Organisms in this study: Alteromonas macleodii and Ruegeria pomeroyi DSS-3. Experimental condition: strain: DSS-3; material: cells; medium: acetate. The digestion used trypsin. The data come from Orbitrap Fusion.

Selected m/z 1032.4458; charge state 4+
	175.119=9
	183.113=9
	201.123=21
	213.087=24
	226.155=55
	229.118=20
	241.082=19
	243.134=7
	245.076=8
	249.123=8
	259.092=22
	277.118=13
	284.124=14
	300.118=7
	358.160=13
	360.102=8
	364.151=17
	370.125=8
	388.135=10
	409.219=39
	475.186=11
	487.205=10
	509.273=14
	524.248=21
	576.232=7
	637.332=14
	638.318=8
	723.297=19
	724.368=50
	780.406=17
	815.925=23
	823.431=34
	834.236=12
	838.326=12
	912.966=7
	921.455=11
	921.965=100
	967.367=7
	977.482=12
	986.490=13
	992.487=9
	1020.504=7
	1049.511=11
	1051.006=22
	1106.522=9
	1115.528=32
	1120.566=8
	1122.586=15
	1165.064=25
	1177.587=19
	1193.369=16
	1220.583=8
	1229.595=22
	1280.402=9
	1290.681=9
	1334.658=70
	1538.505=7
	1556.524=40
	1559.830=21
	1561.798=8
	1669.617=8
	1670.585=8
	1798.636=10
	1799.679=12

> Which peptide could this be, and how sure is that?
FESPDFDEDDEDDIEVEEEPDAPKPDAEVVSLDSFR (confidence 99%)

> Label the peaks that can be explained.
921.965 = y17^2+, 1334.658 = y12, 226.155 = internal-PK, 724.368 = y6, 1556.524 = b13, 409.219 = y3, 823.431 = y7, 1115.528 = y20^2+, 1165.064 = y21^2+, 213.087 = internal-PD, 815.925 = y15^2+, 259.092 = internal-EE, 1229.595 = y22^2+, 1051.006 = y19^2+, 201.123 = internal-SL, 524.248 = y4, 229.118 = internal-DI, 241.082 = internal-EE-H2O, 723.297 = b6, 780.406 = y14^2+, 364.151 = b3, 1122.586 = y10, 284.124 = internal-PDA, 637.332 = y5, 509.273 = internal-PDAPK, 358.160 = internal-DIE, 986.490 = y18^2+, 277.118 = b2, 977.482 = y18-H2O^2+, 838.326 = b7, 475.186 = internal-PDFD, 1798.636 = b15, 487.205 = internal-EVEE, 388.135 = internal-EEE, 175.119 = y1, 183.113 = internal-SL-H2O, 1106.522 = y20-H2O^2+, 249.123 = a2, 638.318 = internal-PKPDAE, 1669.617 = b14, 1220.583 = y11-NH3, 245.076 = internal-DE, 360.102 = internal-DED, 370.125 = internal-EEE-H2O, 1538.505 = b13-H2O, 967.367 = b8, 912.966 = y17-H2O^2+, 300.118 = internal-SPD, 576.232 = b5, 243.134 = internal-IE

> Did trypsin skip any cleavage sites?
No site was missed.

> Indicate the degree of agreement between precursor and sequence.
From the calculated m/z, 1032.4447, an error of +1.0 ppm follows.

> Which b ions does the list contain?
b2, b3, b5, b6, b7, b8, b13, b14 and b15.